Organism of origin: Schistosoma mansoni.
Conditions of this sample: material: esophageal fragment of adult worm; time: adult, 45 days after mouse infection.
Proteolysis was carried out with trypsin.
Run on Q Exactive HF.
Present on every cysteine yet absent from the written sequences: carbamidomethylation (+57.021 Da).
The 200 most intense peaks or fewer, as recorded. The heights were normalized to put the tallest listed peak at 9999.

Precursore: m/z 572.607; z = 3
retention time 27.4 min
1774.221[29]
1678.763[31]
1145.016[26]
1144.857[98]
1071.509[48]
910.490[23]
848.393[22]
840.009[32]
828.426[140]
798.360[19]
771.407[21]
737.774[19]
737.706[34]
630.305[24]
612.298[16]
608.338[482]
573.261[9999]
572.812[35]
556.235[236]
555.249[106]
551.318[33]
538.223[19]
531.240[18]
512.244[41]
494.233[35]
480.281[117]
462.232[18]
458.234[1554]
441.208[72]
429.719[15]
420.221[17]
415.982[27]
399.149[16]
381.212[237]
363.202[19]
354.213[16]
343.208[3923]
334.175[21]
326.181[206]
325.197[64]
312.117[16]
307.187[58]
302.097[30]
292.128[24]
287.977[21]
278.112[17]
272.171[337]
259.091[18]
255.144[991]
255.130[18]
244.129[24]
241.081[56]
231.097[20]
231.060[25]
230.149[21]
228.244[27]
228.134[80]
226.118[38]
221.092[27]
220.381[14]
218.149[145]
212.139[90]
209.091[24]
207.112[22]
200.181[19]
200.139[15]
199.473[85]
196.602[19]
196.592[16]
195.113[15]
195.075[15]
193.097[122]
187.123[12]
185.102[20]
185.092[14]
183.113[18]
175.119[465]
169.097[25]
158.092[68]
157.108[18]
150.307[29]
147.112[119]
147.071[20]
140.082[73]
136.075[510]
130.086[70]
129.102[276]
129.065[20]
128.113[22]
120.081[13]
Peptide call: DKKEEEEGYGAVYAK
Estimated confidence: 90%
Alternative assignments: none found
Theoretical neutral mass: 1714.8050 Da | Matched intensity: 10% | Cleavages seen: 10 of 14 | From protein: Coatomer subunit gamma (G4V6J3) | Residues: 13-27 | Organism: Schistosoma mansoni | Observed mass: 1714.799 Da | Order not shown by the fragments: D1-K2, K3-E5
Fragment assignments: imm Y 136.08; y6 608.34; y1-H2O 129.10; y3 381.21; y2 218.15; y8 828.43; y1 147.11; y4 480.28; y1-NH3 130.09; b2-H2O 226.12; y5 551.32; b5 630.31; b2 244.13; y7 771.41; y3-H2O 363.20; b5-H2O 612.30; b3-H2O 354.21; y2-H2O 200.14